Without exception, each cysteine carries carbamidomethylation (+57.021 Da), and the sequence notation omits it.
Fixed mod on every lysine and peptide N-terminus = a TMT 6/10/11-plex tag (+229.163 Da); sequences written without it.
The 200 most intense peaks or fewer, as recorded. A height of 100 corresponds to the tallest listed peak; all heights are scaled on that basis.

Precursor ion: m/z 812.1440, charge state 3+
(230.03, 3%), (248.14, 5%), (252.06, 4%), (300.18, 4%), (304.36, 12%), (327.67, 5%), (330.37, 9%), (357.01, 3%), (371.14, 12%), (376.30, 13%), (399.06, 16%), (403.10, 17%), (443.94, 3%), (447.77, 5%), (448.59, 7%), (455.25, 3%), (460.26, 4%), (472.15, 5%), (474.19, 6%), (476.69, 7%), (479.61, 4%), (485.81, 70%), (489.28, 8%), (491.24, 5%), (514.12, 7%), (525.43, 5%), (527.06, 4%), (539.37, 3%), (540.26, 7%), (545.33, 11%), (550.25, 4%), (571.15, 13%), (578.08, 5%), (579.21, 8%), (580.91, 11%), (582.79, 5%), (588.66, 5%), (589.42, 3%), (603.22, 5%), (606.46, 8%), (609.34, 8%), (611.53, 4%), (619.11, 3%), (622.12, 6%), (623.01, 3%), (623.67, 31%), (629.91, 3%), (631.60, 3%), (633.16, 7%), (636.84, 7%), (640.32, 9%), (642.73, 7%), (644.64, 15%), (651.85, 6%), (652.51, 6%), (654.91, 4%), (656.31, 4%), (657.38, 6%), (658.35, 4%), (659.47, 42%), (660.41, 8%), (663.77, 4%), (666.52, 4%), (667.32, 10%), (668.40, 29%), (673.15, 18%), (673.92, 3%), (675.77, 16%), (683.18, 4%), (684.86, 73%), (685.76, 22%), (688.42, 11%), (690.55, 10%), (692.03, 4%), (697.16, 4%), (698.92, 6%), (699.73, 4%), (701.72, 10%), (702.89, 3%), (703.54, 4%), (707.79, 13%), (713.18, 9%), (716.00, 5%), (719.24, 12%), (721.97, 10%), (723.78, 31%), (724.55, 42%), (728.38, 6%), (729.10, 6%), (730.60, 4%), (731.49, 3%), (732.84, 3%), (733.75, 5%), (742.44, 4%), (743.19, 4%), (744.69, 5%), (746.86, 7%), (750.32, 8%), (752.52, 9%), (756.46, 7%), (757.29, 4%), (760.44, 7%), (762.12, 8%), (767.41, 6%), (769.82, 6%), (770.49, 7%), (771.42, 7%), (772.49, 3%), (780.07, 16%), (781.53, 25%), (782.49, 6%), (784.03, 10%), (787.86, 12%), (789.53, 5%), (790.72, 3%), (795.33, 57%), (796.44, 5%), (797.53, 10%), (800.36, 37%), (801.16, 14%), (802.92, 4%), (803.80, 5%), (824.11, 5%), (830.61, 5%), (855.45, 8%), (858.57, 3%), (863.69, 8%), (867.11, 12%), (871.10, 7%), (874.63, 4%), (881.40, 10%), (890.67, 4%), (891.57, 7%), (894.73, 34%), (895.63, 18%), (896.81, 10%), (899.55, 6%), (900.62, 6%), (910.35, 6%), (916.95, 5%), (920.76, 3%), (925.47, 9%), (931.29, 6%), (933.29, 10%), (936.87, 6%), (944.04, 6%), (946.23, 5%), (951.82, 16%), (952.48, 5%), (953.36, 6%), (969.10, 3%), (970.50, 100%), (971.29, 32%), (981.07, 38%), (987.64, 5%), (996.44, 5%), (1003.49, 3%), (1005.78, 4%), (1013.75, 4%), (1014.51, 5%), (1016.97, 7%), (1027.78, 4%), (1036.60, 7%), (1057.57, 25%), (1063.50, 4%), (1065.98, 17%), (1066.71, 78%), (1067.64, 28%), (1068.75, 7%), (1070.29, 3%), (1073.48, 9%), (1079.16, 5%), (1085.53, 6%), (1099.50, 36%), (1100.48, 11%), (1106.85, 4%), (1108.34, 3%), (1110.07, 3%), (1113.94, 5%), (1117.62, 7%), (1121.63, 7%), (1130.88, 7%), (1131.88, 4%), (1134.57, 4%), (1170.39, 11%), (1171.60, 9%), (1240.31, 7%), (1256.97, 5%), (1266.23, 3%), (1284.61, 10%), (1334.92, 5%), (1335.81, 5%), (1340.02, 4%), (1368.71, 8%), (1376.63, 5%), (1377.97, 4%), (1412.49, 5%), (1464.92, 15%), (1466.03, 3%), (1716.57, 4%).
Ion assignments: 304.36 y2+ +ER, 403.10 y3+ +V, 474.19 y4+ +A, 545.33 y5+ +A, 673.15 y6+ +Q, 760.44 y7+ +S, 970.50 y9+ +PL, 485.81 y9++, 1099.50 y10+ +E, 1170.39 y11+ +A, 1368.71 y13+ +PT, 684.86 y13++, 894.73 b6+, 951.82 b7+ +G, 1066.71 b8+ +D, 1464.92 b12+, 881.40 b15++ +PLS, 981.07 b17++ +QA, 1065.98 b19++ +AV, 659.47 b11-H2O++, 723.78 b12-H2O++, 668.40 b4+ or b11++, 781.53 b5+ or b13++, 895.63 b6+ isotope, 1067.64 b8+ isotope, 1100.48 y10+ isotope, 1466.03 b12+ isotope
Call: VLLLLLGDPTAEPLSQAAVER (99%)
Mods: only the fixed ones | Calculated monoisotopic mass: 2433.4046 Da | Matched intensity: 38% | Protein: Telomere length regulation protein TEL2 (PAPYR_10663, A0ABQ8U834) | Species: Paratrimastix pyriformis | Precursor neutral mass: 2433.410 Da | Stretches of unproven order: V1-L6, P9-T10, P13-L14, E20-R21

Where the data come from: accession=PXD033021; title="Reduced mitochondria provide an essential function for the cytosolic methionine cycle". The sample was prepared from Paratrimastix pyriformis. Conditions of this sample: material: cells; tmt channels: differential centrifugation subcellular fractions (LOPIT). Digest: trypsin. Tandem mass spectra were obtained on Orbitrap Fusion by means of CID fragmentation. Fragment tolerance: 0.5 m/z.